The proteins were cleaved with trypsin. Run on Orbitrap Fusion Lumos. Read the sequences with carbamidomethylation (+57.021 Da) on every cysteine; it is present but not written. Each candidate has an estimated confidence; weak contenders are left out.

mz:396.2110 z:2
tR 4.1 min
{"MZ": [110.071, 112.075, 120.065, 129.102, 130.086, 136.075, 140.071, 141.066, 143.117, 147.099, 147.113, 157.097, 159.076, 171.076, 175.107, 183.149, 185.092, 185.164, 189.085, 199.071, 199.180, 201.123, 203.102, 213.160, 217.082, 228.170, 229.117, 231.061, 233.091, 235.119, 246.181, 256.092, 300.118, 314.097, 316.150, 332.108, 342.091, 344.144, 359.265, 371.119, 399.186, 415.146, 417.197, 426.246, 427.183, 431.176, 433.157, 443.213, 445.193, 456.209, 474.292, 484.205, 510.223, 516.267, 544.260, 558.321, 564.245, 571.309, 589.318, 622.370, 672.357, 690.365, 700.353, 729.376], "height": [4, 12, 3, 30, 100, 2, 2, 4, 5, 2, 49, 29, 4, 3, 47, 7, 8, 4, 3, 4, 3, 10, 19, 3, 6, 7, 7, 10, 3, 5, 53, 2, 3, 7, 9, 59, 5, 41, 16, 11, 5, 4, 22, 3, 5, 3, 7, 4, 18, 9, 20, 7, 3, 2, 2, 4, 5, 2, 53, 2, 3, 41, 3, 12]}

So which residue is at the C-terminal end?
Lysine, i.e. K.

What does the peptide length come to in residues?
Residues: 7.

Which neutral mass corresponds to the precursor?
A neutral mass of 790.407 Da follows from (m/z − 1.00728) × 2.

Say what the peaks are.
[(147.113, "y1"), (246.181, "y2"), (359.265, "y3"), (474.292, "y4"), (589.318, "y5"), (690.365, "y6"), (203.102, "b2"), (433.157, "b4"), (129.102, "y1-H2O"), (130.086, "y1-NH3"), (228.170, "y2-H2O"), (571.309, "y5-H2O"), (672.357, "y6-H2O"), (185.092, "b2-H2O"), (300.118, "b3-H2O"), (415.146, "b4-H2O"), (175.107, "a2"), (185.164, "int IV-CO"), (189.085, "int TD-CO"), (199.071, "int TD-H2O"), (201.123, "int DI-CO"), (213.160, "int IV"), (217.082, "int TD"), (229.117, "int DI"), (231.061, "int DD"), (314.097, "int TDD-H2O"), (332.108, "int TDD"), (344.144, "int DDI"), (443.213, "int DDIV"), (445.193, "int TDDI")]

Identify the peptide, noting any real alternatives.
TTDDIVK [99%]

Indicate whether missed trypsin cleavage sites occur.
No missed cleavages.

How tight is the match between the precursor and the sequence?
Calculation gives m/z 396.2109, hence an error of +0.3 ppm.

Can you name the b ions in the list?
b2 and b4.

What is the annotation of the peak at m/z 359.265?
The signal at m/z 359.265 corresponds to y3, namely the last 3 residues (IVK), charge 1+.